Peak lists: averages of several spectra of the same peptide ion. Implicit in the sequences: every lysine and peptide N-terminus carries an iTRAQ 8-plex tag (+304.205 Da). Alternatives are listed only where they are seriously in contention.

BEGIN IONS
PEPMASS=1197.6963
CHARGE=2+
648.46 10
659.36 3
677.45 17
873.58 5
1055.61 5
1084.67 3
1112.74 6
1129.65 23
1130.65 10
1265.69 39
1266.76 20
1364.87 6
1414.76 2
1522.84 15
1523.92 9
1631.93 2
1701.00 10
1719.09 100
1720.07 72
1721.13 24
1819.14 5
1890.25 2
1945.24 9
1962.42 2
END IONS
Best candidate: NSAVPVGTVPIYQALEK (90%)
Chemical formula: C95[13C]14H180N26[15N]2O31
Intensity explained: 83%
Protein match: Phosphomethylpyrimidine synthase, chloroplastic (THIC, O82392)
Residues: 275-291
Protein's organism: Arabidopsis thaliana
Residues whose order the peaks leave open: N1-V4, P5-V6, G7-T8, P10-I11, Y12-K17
Assigned peaks: 648.46 -> a4, 659.36 -> b4-NH3, 1055.61 -> y6, 1112.74 -> b9-NH3, 1129.65 -> b9, 1130.65 -> b9 isotope, 1265.69 -> y8, 1266.76 -> y8 isotope, 1364.87 -> y9, 1522.84 -> y11, 1523.92 -> y11 isotope, 1701.00 -> y13-H2O, 1719.09 -> y13, 1720.07 -> y13 isotope

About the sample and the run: Taxonomy: Arabidopsis thaliana. Fragmentation was carried out by CID. Fragment masses are of low resolution, good to about 0.5 m/z.